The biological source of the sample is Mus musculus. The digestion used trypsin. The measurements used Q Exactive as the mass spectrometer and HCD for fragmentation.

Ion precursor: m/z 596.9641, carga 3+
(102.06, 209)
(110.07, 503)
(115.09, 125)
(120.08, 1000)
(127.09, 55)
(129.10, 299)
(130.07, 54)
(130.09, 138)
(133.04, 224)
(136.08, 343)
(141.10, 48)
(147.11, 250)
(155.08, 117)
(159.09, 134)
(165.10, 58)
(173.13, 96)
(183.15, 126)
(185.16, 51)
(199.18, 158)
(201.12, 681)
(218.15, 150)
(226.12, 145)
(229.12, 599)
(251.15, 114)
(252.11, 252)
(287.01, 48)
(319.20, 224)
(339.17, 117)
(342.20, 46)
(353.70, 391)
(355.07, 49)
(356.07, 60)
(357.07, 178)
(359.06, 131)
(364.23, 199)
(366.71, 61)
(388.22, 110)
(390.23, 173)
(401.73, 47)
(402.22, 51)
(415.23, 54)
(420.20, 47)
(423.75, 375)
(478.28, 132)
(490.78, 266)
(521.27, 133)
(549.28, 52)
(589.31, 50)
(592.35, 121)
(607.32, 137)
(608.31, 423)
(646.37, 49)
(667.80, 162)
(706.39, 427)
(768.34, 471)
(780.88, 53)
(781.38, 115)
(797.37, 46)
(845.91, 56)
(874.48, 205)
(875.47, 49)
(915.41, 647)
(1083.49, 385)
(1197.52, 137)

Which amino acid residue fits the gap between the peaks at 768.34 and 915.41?
Observed difference: 147.07. Matching residue: phenylalanine (F). Residue mass: 147.07.

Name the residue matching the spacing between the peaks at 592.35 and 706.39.
That is a gap of 114.04, so it matches asparagine (N) (residue mass 114.04).

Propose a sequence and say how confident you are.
{"VELLHNPAFC[Carbamidomethyl]SMATAK": "99%"}

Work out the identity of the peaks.
147.11 y1; 218.15 y2; 319.20 y3; 390.23 y4; 521.27 y5; 608.31 y6; 768.34 y7; 915.41 y8; 1083.49 y10; 667.80 y12++; 780.88 y14++; 229.12 b2; 342.20 b3; 592.35 b5; 706.39 b6; 353.70 b6++; 402.22 b7++; 874.48 b8; 129.10 y1-H2O; 130.09 y1-NH3; 201.12 a2; 251.15 internal-LH; 252.11 internal-HN; 364.23 internal-LLH; 420.20 internal-HNPA; 478.28 internal-LLHN; 102.06 imm(E); 110.07 imm(H); 120.08 imm(F); 133.04 imm(C(cam))

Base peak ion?
m/z 120.08 is labelled imm(F), which refers to the immonium ion of phenylalanine.